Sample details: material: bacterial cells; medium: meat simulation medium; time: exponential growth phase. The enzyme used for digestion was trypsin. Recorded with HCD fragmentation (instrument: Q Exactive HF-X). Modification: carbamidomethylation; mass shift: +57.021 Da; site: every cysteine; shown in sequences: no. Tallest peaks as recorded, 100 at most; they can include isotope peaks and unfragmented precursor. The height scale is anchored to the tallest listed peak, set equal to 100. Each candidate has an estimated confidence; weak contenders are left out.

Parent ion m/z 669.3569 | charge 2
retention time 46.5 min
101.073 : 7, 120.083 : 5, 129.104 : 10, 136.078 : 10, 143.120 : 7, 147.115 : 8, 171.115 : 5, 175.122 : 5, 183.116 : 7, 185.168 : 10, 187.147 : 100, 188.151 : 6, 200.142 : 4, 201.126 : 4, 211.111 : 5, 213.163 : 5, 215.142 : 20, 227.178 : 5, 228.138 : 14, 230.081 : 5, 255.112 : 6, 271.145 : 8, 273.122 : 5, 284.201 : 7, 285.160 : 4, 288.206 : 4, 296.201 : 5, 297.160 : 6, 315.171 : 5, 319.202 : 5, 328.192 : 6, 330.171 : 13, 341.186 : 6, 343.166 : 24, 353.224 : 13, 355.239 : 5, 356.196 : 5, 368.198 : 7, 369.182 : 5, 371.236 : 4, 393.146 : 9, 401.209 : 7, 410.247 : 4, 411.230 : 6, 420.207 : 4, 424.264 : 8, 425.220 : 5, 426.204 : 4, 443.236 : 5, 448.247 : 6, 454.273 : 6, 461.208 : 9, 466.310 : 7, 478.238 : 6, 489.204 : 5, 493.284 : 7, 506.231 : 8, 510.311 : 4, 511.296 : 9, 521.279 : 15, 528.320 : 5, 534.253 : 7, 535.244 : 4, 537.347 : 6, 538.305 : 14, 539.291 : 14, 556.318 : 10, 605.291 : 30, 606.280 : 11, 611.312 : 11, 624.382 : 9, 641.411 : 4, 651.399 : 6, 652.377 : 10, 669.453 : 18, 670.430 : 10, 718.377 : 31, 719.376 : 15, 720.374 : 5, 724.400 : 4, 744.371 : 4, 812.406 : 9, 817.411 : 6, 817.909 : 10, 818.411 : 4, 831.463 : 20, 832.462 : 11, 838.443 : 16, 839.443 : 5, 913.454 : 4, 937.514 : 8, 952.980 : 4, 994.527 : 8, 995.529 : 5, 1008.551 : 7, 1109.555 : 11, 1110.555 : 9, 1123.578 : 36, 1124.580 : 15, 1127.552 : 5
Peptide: TIDAVNIYEATK
Posterior probability: 90%
Other candidates: -
Modifications: none | Calculated mass: 1336.6874 Da | Error: +8.8 ppm | Share of listed intensity explained: 31% | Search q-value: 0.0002 | Source protein: Ribonuclease HII (rnhB, A0A1D2LY78) | Protein positions: 140-151 | Species: Brochothrix thermosphacta
What each peak is:
| m/z | ion |
|---|---|
| 147.115 | y1 |
| 319.202 | y3 |
| 448.247 | y4 |
| 611.312 | y5 |
| 724.400 | y6 |
| 838.443 | y7 |
| 937.514 | y8 |
| 1008.551 | y9 |
| 1123.578 | y10 |
| 215.142 | b2 |
| 330.171 | b3 |
| 401.209 | b4 |
| 129.104 | y1-18 |
| 187.147 | a2 |
| 285.160 | int. AVN |
| 136.078 | Y immonium |
| 188.151 | a2 M+1 |
| 839.443 | y7 M+1 |
| 1124.580 | y10 M+1 |